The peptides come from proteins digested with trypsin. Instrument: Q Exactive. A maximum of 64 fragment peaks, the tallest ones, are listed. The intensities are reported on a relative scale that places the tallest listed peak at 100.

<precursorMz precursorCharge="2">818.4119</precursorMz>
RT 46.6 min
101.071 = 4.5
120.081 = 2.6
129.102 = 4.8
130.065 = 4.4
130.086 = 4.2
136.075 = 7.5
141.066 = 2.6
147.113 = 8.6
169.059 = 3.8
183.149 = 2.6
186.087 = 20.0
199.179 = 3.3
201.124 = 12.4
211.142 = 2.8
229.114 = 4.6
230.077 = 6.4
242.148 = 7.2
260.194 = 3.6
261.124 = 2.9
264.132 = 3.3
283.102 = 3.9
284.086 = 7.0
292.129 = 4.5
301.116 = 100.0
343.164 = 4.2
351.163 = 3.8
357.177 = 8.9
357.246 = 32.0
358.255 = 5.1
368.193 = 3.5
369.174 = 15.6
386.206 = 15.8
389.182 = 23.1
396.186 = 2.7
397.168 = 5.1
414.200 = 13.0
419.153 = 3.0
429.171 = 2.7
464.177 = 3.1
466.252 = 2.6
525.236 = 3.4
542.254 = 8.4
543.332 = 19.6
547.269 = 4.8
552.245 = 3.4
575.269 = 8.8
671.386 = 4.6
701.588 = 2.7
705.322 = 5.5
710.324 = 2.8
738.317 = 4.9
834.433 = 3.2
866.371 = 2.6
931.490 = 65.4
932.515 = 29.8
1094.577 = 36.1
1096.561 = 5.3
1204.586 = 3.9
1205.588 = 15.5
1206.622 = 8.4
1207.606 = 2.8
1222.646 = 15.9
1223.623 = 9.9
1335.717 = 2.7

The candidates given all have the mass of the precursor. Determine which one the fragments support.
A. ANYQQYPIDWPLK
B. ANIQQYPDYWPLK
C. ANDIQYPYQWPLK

Choice C, ANDIQYPYQWPLK.

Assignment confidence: high, 99%
Peak annotations: 301.12 b3 | 931.49 y7 | 1094.58 y8 | 357.25 y3 | 389.18 int(QYP) | 186.09 b2 | 543.33 y4 | 1222.65 y9 | 386.21 a4 | 1205.59 y9-NH3 | 414.20 b4 | 357.18 int(DIQ) | 147.11 y1 | 542.25 b5 | 136.08 immonium Y | 284.09 b3-NH3 | 230.08 int(ND) | 705.32 b6 | 397.17 b4-NH3 | 129.10 y1-H2O | 671.39 y5 | 292.13 int(QY) | 101.07 immonium Q | 130.09 y1-NH3 | 343.16 int(NDI) | 283.10 b3-H2O | 169.06 b2-NH3 | 260.19 y2 | 525.24 b5-NH3 | 552.25 int(QYPY) | 261.12 int(YP) | 1335.72 y10 | 396.19 b4-H2O | 466.25 y7++